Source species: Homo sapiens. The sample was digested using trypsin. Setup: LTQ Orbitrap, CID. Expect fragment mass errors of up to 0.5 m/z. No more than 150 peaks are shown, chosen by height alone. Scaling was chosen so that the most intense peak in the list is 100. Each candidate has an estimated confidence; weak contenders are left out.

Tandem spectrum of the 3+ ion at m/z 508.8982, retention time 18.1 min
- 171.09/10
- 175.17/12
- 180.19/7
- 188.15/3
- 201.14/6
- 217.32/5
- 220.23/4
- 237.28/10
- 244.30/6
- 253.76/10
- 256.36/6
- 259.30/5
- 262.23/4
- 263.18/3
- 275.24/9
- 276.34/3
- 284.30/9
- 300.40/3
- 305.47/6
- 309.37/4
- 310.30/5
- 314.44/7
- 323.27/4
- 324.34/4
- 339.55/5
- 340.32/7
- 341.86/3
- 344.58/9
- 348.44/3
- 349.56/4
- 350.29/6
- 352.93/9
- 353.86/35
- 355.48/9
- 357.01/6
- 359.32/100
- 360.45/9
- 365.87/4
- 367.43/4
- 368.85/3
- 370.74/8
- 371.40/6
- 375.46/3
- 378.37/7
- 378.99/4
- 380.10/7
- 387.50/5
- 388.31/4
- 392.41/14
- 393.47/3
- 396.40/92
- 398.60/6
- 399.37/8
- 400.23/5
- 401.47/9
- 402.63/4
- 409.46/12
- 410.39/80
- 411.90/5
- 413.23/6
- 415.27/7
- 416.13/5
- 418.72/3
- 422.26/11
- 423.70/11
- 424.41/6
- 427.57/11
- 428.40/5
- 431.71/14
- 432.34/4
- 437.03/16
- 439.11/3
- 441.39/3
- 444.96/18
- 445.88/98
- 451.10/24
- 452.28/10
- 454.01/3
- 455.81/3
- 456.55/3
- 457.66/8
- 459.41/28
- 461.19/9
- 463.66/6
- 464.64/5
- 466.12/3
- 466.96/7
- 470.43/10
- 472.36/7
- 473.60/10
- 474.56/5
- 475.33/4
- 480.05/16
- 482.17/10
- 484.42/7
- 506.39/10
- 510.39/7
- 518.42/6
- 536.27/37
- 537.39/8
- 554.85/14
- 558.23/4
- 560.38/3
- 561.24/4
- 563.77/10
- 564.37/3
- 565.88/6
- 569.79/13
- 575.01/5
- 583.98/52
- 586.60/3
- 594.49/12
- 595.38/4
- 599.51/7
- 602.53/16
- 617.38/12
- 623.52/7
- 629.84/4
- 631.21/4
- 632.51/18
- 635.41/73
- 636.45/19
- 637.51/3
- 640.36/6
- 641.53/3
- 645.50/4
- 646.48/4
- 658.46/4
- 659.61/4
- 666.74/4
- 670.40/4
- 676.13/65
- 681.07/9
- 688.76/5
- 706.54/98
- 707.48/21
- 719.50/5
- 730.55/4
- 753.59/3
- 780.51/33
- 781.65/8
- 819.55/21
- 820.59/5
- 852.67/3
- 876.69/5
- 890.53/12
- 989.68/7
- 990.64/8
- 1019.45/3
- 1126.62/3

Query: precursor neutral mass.
The calculation (m/z − 1.00728) × 3 returns 1523.673 Da.

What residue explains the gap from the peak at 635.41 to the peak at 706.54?
Subtraction gives 71.13, which matches the residue mass of alanine (A) (71.04).

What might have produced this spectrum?
QSC[Carbamidomethyl]RSSLAELM[Oxidation]AR (strong, 90%)

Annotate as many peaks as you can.
175.17: y1; 253.76: y4²⁺; 353.86: y6²⁺ or b6²⁺; 401.47: b7-H2O²⁺ or y7-H2O²⁺; 410.39: y7²⁺ or b7²⁺; 437.03: b8-H2O²⁺; 445.88: b8²⁺; 506.39: y4; 635.41: y5; 636.45: y5+i; 676.13: b12²⁺; 706.54: y6; 707.48: y6+i; 819.55: y7 or b7; 890.53: b8

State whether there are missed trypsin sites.
1 (after R4).

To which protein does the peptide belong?
Protein WWC3 (WWC3, Q9ULE0), residues 1076 to 1088.

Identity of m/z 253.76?
m/z 253.76 is assigned as y4²⁺, that is, the last 4 residues (LMAR), charge 2+.

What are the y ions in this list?
y1, y4, y5 and y6.